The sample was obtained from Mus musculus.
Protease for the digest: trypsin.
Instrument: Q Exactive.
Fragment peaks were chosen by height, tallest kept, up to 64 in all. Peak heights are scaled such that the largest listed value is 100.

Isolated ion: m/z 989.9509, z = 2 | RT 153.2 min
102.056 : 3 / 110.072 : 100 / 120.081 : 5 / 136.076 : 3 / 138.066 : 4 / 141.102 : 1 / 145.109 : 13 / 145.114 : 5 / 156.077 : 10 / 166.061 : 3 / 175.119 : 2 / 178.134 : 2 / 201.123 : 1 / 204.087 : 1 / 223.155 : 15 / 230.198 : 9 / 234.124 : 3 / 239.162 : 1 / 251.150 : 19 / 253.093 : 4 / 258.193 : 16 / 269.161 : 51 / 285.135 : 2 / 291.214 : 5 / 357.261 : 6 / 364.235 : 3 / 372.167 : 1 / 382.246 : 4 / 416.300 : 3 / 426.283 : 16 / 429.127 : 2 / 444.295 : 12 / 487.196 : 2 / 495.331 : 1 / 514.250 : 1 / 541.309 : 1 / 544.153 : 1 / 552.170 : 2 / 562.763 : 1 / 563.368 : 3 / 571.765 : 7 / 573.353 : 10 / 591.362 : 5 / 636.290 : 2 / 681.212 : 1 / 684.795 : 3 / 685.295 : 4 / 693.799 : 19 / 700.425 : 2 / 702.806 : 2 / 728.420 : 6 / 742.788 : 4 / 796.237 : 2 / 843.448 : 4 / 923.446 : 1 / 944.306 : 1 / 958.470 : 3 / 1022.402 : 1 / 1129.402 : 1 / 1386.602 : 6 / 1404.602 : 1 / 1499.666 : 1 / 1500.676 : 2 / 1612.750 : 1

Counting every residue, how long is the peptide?
Its length is 15 residues.

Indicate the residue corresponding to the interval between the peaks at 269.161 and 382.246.
Peak-to-peak difference 113.085; matches leucine or isoleucine (L/I), residue mass 113.084.

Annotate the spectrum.
102.06 = imm(E), 110.07 = imm(H), 120.08 = imm(F), 145.11 = cleaved tag, 230.20 = a1, 251.15 = y2-H2O, 253.09 = internal HD, 258.19 = b1, 269.16 = y2, 285.14 = internal FH, 357.26 = b2, 364.24 = y3-H2O, 372.17 = internal SFH, 382.25 = y3, 416.30 = a3, 426.28 = b3-H2O, 444.30 = b3, 487.20 = internal SFHD, 495.33 = y4, 514.25 = b8-H3PO4^2, 563.37 = a4, 571.77 = b9-H3PO4^2, 573.35 = b4-H2O, 591.36 = b4, 636.29 = b10-H3PO4^2, 693.80 = b11-H3PO4^2, 700.43 = a5, 728.42 = b5, 742.79 = b11^2, 843.45 = b6, 923.45 = y8-H3PO4, 958.47 = b7, 1386.60 = b11-H3PO4, 1499.67 = b12-H3PO4, 1500.68 = b12-H3PO4 13C, 1612.75 = b13-H3PO4

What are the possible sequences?
(itraq4)-LVSFHDDS(ph)DEDLLHI (0.99)

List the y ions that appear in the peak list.
y2, y3 and y4.

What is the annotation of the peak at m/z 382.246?
m/z 382.246 corresponds to y3, i.e. the last 3 residues (LHI), charge 1+.